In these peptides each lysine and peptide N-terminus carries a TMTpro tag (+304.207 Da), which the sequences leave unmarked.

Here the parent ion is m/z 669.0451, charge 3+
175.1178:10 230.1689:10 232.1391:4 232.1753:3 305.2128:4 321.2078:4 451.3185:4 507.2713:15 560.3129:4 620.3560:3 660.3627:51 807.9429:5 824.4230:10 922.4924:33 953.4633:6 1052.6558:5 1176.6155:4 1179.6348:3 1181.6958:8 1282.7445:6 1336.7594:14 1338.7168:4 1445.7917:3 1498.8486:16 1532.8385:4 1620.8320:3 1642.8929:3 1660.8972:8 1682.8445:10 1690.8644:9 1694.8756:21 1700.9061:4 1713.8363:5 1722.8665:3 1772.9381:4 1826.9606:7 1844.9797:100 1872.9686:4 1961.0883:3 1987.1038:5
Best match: SDLKETYSQLGR
ID confidence: 0.99
Other possibilities: -
Modifications: only the fixed ones
Calculated monoisotopic mass: 2004.1137 Da
Mass error: -0.1 ppm
Protein match: Myosin regulatory light chain 2, atrial isoform (Myl7, Q9QVP4)
Protein positions: 55-66
Organism: Mus musculus
Order not fixed by the main ion series: S1-D2
Peaks accounted for: 175.1178: y1, 232.1391: y2, 305.2128: whole tag, 507.2713: b2, 560.3129: y5, 620.3560: b3, 824.4230: y7, 953.4633: y8, 1052.6558: b4, 1181.6958: b5, 1282.7445: b6, 1498.8486: y10, 1532.8385: b8, 1642.8929: b9-H2O, 1660.8972: b9

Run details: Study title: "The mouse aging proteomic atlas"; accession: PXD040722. The sample material stems from Mus musculus. Proteomic atlas of aging across eight mouse tissues (aorta, brain, heart, kidney, liver, lung, gastrocnemius muscle, abdominal skin) from male mice aged 6, 15, 24 and 30 months, with 4 biological replicates per age. Whole-tissue lysates and, for five tissues, a low-soluble protein-enriched fraction were analysed with TMT16plex labelling, so each multiplexed run combines all ages. Recorded for this sample: strain: C57BL/6J; genotype: wild type; mixed in run: ages 6, 15, 24 and 30 months. The peptides result from digestion with trypsin. Run on Orbitrap Fusion Lumos.